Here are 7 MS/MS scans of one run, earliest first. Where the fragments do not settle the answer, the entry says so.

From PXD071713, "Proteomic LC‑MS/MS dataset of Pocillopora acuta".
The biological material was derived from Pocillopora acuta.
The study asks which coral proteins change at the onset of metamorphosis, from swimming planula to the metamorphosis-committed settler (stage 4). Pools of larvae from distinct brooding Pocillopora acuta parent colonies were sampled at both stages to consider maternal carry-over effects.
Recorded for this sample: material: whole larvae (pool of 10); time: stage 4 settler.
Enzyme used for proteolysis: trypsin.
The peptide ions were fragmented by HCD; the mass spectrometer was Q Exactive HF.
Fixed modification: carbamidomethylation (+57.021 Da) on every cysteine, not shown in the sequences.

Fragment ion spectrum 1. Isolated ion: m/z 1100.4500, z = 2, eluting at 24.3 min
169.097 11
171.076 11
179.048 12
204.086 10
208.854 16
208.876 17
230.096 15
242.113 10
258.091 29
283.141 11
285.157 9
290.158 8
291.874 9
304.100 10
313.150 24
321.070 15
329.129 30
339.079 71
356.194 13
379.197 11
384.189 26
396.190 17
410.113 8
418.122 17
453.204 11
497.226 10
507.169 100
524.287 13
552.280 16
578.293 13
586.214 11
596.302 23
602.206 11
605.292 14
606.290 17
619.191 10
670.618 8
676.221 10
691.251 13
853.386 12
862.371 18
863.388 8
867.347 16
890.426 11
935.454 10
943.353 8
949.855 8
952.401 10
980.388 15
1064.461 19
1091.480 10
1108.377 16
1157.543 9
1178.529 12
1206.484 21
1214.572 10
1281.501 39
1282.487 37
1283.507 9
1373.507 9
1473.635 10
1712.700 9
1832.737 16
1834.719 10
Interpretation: unidentified

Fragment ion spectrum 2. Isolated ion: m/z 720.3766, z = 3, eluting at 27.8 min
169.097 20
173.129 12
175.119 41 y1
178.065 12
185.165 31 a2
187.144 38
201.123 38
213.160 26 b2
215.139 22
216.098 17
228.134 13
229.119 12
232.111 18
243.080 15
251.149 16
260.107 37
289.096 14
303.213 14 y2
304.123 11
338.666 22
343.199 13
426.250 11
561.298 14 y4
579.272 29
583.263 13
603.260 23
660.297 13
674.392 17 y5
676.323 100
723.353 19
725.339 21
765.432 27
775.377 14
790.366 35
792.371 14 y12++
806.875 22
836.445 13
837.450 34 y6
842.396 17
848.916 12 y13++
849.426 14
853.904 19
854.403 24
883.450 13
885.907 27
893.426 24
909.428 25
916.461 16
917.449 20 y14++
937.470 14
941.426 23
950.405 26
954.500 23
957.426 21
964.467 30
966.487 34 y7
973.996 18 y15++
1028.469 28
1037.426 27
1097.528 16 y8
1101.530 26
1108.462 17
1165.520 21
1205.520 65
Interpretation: VILHLKDDQMEYLEEKR, probability 99%

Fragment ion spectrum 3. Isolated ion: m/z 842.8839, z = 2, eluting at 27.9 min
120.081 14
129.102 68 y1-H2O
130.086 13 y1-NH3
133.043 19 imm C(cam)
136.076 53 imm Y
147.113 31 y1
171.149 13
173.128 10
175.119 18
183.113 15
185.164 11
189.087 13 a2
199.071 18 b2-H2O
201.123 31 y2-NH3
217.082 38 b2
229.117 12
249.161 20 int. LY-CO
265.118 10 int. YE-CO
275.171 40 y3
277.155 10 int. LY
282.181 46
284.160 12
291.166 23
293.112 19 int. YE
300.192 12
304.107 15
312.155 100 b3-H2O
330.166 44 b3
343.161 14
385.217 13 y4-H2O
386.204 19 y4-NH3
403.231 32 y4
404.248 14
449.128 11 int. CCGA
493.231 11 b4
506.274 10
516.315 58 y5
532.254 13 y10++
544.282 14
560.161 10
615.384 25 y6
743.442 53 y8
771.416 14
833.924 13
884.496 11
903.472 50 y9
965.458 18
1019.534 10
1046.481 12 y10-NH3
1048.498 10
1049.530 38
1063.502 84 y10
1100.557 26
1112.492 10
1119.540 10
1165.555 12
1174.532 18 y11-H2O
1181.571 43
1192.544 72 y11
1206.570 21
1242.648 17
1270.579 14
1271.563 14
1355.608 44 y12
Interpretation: DTLYECCGAVLQGAK, probability 99%

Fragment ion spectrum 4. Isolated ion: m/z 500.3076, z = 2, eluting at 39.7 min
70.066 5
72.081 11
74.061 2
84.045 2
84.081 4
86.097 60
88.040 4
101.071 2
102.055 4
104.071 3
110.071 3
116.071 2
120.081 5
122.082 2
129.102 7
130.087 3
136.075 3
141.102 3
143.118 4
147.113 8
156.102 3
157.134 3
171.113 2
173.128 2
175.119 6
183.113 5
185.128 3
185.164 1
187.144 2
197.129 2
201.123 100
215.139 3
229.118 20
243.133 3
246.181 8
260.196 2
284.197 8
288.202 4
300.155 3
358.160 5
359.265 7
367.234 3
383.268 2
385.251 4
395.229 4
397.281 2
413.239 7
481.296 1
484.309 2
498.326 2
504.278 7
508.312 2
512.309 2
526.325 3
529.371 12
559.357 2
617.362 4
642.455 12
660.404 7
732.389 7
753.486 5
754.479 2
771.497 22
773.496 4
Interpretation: unassigned

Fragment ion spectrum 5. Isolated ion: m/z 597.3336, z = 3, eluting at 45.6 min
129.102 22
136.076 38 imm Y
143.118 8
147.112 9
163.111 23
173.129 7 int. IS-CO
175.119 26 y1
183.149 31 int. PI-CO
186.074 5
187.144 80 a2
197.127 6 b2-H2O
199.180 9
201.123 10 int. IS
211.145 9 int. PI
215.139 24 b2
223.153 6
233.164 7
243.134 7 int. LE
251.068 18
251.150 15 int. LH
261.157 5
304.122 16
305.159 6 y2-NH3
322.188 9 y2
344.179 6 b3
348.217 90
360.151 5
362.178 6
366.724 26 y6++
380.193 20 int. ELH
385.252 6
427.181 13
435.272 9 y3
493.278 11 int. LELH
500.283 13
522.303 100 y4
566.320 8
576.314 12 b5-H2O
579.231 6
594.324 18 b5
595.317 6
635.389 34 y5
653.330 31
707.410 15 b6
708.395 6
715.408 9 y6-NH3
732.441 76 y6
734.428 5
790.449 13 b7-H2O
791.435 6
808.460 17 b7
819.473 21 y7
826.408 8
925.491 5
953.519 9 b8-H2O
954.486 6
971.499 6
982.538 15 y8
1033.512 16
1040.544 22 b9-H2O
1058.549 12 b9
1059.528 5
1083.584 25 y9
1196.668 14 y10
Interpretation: TLELHLTYSPISLFR, probability 99%

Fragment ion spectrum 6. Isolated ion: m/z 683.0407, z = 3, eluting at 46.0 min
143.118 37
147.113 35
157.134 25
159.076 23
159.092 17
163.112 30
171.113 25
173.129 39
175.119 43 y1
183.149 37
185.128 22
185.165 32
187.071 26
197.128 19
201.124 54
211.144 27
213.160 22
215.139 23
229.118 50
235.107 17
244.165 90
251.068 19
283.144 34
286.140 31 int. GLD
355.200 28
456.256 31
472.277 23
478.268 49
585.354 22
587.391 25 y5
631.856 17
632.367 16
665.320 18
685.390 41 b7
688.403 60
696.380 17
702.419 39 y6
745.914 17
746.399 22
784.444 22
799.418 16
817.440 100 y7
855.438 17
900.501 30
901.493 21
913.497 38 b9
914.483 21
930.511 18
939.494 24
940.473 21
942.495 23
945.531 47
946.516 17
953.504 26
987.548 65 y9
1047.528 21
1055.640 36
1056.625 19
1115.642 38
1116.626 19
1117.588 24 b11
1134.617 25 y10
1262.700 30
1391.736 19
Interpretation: KTGLDAVVEFGIDDSLLVR, probability 99%

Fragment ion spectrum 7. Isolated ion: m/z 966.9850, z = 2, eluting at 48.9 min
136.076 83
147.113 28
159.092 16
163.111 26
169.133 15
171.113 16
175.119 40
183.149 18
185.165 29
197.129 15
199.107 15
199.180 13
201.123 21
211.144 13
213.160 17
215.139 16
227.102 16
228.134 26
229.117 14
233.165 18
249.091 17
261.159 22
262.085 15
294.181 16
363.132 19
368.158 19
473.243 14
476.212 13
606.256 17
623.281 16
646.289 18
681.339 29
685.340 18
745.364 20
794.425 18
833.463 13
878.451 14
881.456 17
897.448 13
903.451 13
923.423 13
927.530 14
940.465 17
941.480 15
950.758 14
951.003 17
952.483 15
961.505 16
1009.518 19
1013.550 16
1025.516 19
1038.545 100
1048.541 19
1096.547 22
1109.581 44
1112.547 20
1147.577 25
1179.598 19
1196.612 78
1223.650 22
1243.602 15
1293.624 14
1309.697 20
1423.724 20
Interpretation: no confident match